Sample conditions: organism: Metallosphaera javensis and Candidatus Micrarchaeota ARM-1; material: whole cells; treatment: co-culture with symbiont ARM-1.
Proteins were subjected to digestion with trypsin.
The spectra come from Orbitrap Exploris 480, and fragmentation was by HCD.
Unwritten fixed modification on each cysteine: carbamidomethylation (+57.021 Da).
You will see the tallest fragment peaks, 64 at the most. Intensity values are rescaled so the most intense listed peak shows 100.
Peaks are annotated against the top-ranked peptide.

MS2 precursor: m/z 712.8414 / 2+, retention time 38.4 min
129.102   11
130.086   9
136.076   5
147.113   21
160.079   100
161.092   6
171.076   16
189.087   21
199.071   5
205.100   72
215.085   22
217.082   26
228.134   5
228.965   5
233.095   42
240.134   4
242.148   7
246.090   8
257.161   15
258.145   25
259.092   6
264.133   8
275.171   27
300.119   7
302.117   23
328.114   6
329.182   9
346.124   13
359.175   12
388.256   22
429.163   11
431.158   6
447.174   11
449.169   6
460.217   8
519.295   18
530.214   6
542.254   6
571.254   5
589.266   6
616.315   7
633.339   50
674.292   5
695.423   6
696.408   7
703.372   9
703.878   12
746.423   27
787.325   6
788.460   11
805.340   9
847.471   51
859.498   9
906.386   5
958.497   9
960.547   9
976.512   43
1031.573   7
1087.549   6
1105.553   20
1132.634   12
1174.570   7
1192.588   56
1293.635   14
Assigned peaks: no ion series assigned
Rank 1: unknown
Neutral mass: 1423.668 Da